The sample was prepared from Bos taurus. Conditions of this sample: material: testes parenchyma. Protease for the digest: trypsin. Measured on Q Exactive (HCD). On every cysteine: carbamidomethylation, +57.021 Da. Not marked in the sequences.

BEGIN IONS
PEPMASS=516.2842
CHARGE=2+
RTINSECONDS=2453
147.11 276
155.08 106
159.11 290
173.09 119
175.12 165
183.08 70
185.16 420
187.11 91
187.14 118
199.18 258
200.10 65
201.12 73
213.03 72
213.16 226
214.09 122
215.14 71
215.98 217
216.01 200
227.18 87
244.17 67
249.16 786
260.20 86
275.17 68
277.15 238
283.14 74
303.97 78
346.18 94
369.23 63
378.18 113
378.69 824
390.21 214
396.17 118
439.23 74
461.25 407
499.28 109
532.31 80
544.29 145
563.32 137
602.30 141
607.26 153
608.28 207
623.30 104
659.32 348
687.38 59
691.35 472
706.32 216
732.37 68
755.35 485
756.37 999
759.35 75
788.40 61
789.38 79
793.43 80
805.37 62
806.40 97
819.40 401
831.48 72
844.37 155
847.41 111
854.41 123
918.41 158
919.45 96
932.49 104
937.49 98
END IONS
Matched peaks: 147.11 -> y1 | 185.16 -> a2 | 213.16 -> b2 | 607.26 -> y5 | 706.32 -> y6 | 819.40 -> y7 | 932.49 -> y8
Rank 1: VLLVEDSEK
ID confidence: near certain
Mods: none
Molecular formula: C45H78N10O17
Theoretical neutral mass: 1030.5546 Da
Mass error: -0.8 ppm
Bond coverage: 5 of 8
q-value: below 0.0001
Protein match: Cilia- and flagella-associated protein 300 (CFAP300, Q2HJH8)
Position in protein: 146-154
Protein's organism: Bos taurus
Residues the ladder does not order: E5-E8
Further peaks fit a co-eluting peptide: IYFM[+15.9949]AGASR (2+, m/z 516.25): 175.12 -> y1 | 277.15 -> b2 | 390.21 -> y4 | 461.25 -> y5 | 608.28 -> y6 | 755.35 -> y7 | 918.41 -> y8